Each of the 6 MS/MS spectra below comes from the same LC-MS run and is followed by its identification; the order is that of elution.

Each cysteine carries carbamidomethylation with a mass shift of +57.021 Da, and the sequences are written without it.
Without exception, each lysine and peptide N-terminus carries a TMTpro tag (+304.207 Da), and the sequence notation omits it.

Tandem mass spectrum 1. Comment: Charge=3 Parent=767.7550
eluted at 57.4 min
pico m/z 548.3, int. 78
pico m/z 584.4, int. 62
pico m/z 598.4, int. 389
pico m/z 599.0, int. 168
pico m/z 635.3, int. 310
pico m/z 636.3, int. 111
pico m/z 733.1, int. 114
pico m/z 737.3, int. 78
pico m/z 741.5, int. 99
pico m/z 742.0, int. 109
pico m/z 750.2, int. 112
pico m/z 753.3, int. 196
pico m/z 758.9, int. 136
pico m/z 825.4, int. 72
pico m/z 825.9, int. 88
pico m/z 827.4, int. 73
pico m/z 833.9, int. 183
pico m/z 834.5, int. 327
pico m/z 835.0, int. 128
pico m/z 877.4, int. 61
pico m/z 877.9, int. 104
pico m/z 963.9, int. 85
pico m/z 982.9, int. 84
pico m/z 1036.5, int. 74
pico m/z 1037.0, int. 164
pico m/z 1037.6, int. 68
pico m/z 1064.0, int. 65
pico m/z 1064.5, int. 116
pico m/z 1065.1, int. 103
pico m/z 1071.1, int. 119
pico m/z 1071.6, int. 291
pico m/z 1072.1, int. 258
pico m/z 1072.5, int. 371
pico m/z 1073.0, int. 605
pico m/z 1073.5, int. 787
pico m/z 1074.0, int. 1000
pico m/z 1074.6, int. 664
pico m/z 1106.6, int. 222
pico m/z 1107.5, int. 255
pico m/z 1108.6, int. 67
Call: AGSDQKPCTVTPLYR
Confidence: probable, 90%
Modified residues: only the fixed ones
Precursor mass error: -0.5 ppm
Order not shown by the fragments: G2-D4, Q5-K6, P7-V10, P12-L13
Assigned peaks: 548.3 -> y4 | 1106.6 -> y9 | 834.5 -> y11 2+ | 963.9 -> y14 2+ | 635.3 -> b4 | 598.4 -> b6 2+ | 827.4 -> b10 2+ | 877.9 -> b11 2+ | 982.9 -> b13 2+ | 1064.5 -> b14 2+ | 636.3 -> b4 isotope

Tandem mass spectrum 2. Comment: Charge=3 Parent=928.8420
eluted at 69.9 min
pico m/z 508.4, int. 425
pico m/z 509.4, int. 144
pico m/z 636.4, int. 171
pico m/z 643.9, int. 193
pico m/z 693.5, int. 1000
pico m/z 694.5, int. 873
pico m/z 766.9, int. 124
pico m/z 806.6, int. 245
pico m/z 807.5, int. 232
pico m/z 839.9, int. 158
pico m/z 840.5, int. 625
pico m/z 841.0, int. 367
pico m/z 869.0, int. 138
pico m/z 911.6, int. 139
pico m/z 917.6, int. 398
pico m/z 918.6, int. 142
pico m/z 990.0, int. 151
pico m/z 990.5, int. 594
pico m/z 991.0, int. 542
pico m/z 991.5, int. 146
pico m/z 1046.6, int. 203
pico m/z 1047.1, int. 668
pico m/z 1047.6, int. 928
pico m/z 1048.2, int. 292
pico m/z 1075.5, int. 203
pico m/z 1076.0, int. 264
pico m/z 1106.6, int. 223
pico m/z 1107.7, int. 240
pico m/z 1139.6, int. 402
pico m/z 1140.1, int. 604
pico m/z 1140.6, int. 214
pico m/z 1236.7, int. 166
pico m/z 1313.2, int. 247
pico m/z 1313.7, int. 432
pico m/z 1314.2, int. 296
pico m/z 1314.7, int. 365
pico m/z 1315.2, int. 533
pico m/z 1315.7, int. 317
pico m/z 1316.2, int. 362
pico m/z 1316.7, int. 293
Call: KAGAWYTYEGDQLGQGK
Confidence: probable, 90%
Modified residues: only the fixed ones
Precursor mass error: -0.8 ppm
Order not shown by the fragments: K1-E9, G10-Q12, G16-K17
Assigned peaks: 508.4 -> y2 | 636.4 -> y3 | 693.5 -> y4 | 806.6 -> y5 | 1106.6 -> y8 | 840.5 -> b9 2+ | 990.5 -> b12 2+ | 1046.6 -> b13 2+ | 1075.5 -> b14 2+ | 1139.6 -> b15 2+ | 509.4 -> y2 isotope

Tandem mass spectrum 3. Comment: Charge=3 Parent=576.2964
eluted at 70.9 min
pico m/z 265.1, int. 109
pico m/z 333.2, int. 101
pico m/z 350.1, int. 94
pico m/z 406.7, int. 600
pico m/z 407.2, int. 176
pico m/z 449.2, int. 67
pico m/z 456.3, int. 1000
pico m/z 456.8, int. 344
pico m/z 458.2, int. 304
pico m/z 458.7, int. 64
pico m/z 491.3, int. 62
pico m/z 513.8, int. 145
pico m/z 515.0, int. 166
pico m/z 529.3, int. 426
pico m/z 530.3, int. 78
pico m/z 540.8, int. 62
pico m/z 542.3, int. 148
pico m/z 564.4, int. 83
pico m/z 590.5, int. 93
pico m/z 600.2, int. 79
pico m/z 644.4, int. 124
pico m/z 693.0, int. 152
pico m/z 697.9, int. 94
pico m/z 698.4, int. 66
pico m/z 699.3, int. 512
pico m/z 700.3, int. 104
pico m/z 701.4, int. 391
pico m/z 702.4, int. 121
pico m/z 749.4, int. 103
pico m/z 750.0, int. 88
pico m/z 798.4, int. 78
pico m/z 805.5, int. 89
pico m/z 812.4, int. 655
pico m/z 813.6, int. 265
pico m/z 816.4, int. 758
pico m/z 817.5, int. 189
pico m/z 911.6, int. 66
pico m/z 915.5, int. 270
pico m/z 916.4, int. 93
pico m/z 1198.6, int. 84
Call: CSFLVDGDPVGTR
Confidence: secure, 99%
Modified residues: only the fixed ones
Precursor mass error: -0.4 ppm
Order not shown by the fragments: C1-F3, P9-V10, G11-R13
Assigned peaks: 333.2 -> y3 | 529.3 -> y5 | 265.1 -> y5 2+ | 644.4 -> y6 | 701.4 -> y7 | 816.4 -> y8 | 915.5 -> y9 | 458.2 -> y9 2+ | 515.0 -> y10 2+ | 699.3 -> b3 | 350.1 -> b3 2+ | 812.4 -> b4 | 406.7 -> b4 2+ | 911.6 -> b5 | 456.3 -> b5 2+ | 513.8 -> b6 2+ | 542.3 -> b7 2+ | 1198.6 -> b8 | 600.2 -> b8 2+ | 697.9 -> b10 2+ | 798.4 -> y8-H2O | 449.2 -> y9-H2O 2+ | 530.3 -> y5 isotope | 700.3 -> b3 isotope | 702.4 -> y7 isotope | 813.6 -> b4 isotope | 817.5 -> y8 isotope | 916.4 -> y9 isotope

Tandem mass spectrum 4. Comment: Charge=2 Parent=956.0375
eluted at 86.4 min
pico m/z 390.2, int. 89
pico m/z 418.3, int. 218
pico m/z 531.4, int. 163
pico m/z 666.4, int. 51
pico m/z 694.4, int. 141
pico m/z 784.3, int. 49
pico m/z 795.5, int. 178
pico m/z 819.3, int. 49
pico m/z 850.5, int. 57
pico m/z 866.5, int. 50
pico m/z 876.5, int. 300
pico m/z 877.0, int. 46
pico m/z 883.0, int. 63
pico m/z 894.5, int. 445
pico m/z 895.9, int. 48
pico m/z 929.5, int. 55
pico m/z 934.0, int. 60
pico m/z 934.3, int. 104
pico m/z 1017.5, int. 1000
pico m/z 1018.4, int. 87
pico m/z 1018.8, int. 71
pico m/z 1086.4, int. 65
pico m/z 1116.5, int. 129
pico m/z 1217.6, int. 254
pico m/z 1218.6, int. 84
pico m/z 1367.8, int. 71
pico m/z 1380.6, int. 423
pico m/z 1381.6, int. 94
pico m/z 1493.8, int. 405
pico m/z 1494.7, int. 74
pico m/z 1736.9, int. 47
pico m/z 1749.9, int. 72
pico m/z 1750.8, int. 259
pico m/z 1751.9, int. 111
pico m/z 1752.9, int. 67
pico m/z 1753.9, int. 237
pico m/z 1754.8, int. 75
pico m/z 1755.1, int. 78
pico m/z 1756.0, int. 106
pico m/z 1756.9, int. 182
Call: LLYTVPTFQNPTGR
Confidence: secure, 99%
Modified residues: only the fixed ones
Precursor mass error: +0.9 ppm
Order not shown by the fragments: P6-T7, F8-Q9, N10-G13
Assigned peaks: 819.3 -> y7 | 1017.5 -> y9 | 1116.5 -> y10 | 1217.6 -> y11 | 1380.6 -> y12 | 1493.8 -> y13 | 418.3 -> b1 | 531.4 -> b2 | 694.4 -> b3 | 795.5 -> b4 | 894.5 -> b5 | 1367.8 -> b9 | 1736.9 -> b13 | 876.5 -> b5-H2O | 390.2 -> a1 | 666.4 -> a3 | 866.5 -> a5 | 1018.4 -> y9 isotope | 1218.6 -> y11 isotope | 1381.6 -> y12 isotope | 1494.7 -> y13 isotope

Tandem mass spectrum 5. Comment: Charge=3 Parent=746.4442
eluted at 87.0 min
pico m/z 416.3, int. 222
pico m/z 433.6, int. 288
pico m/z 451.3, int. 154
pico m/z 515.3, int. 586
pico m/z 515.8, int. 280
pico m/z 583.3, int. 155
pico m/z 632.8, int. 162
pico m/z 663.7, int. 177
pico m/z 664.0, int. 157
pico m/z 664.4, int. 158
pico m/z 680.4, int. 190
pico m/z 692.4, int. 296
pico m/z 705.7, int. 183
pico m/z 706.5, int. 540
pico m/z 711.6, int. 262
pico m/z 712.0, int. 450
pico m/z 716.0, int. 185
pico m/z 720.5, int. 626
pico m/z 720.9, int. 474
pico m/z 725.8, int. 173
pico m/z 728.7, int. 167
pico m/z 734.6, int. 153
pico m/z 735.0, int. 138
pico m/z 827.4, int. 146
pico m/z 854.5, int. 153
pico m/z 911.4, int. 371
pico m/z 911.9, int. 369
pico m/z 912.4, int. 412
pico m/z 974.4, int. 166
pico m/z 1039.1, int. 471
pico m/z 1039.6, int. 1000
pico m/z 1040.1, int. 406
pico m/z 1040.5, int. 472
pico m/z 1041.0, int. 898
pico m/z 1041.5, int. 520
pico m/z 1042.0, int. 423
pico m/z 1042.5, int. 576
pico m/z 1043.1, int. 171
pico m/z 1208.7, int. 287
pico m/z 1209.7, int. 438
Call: KEYPSLGPILDQLR
Confidence: probable, 90%
Modified residues: only the fixed ones
Precursor mass error: +1.4 ppm
Order not shown by the fragments: K1-E2, P4-L6, P8-D11, Q12-R14
Assigned peaks: 416.3 -> y3 | 854.5 -> y7 | 1208.7 -> y11 | 433.6 -> b2 2+ | 515.3 -> b3 2+ | 664.0 -> b6 2+ | 692.4 -> b7 2+ | 911.9 -> b11 2+

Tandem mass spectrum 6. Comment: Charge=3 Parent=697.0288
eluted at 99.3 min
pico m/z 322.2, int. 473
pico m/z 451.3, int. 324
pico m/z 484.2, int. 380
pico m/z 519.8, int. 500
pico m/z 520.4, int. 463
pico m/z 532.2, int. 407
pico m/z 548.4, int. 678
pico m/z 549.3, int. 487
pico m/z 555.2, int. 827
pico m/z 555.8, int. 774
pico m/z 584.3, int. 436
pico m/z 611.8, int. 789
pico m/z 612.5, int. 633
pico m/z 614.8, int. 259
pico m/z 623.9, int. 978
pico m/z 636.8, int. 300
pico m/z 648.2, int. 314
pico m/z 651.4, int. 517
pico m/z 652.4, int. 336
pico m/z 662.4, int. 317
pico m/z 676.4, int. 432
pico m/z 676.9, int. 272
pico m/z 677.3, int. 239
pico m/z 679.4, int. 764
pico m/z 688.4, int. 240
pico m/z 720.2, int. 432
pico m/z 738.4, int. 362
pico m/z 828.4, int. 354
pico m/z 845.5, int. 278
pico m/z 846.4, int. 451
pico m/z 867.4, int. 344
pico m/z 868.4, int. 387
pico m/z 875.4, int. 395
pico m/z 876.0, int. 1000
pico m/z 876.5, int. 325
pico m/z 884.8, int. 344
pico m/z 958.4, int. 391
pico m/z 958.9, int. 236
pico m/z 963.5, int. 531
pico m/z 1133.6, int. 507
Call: FAGNAMAAALESDTLFR
Confidence: probable, 90%
Modified residues: only the fixed ones
Precursor mass error: +0.5 ppm
Order not shown by the fragments: F1-A8, D13-T14
Assigned peaks: 322.2 -> y2 | 651.4 -> y5 | 738.4 -> y6 | 867.4 -> y7 | 519.8 -> b8 2+ | 555.2 -> b9 2+ | 611.8 -> b10 2+ | 676.4 -> b11 2+ | 720.2 -> b12 2+ | 828.4 -> b14 2+ | 884.8 -> b15 2+ | 958.4 -> b16 2+

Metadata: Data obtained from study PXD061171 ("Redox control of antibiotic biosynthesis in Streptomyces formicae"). Derived from Streptomyces formicae. The study examines how the formicamycin biosynthetic gene cluster in Streptomyces formicae is regulated by its pathway-specific regulators, including the redox-sensitive MarR-family repressor ForJ. Whole-cell proteomics compared wild type with a forJ deletion mutant grown on solid medium, using TMT16plex multiplexing with high-pH reversed-phase fractionation. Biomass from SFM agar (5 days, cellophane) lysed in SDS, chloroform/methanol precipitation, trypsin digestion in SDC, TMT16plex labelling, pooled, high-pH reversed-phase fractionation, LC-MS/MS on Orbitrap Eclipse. Recorded for this sample: material: whole-cell biomass; medium: SFM agar; time: 5 days growth. Digestion of the proteins employed trypsin. Fragmentation: CID; instrument: Orbitrap Eclipse. Fragment masses are of low resolution, good to about 0.5 m/z.